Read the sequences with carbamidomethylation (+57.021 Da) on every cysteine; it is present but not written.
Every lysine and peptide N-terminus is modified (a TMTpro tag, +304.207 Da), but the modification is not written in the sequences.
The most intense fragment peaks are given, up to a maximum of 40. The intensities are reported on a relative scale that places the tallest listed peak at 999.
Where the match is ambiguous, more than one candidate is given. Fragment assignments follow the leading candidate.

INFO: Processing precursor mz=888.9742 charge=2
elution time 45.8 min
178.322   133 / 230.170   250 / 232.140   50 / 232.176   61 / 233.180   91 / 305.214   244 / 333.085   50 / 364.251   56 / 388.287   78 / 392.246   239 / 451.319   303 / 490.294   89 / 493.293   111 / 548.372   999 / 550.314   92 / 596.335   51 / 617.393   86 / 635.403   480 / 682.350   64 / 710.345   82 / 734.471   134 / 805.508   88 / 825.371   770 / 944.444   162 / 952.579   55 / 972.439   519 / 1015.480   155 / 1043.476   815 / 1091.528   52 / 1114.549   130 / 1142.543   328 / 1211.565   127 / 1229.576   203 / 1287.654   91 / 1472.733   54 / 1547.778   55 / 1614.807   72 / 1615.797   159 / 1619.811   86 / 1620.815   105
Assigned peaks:
y1 451.319
y2 548.372
y3 635.403
y4 734.471
y5 805.508
y6 952.579
b1 392.246
b2 493.293
b3 550.314
b4 710.345
b5 825.371
b6 972.439
b7 1043.476
b8 1142.543
b9 1229.576
y3-H2O 617.393
b9-H2O 1211.565
a1 364.251
a4 682.350
a6 944.444
a7 1015.480
a8 1114.549
int(GCD) 333.085
cleaved tag 305.214
Peptide call: STGCDFAVSPK (prob. 0.99)
PTMs: only the fixed ones
Bond coverage: 10 of 10
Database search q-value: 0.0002
Organism: Homo sapiens

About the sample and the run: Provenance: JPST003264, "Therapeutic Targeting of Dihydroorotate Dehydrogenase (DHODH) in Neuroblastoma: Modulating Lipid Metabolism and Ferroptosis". Source species: Homo sapiens. The sample: strain: SK-N-BE(2)C; material: cells; medium: DMEM with 10% fetal bovine serum; mixed conditions: Regorafenib vs DMSO vehicle, DHODH shRNA knockdown vs LacZ control; fraction: fraction 7. The sample was digested using trypsin. Spectra were recorded on Orbitrap Fusion Lumos using HCD fragmentation.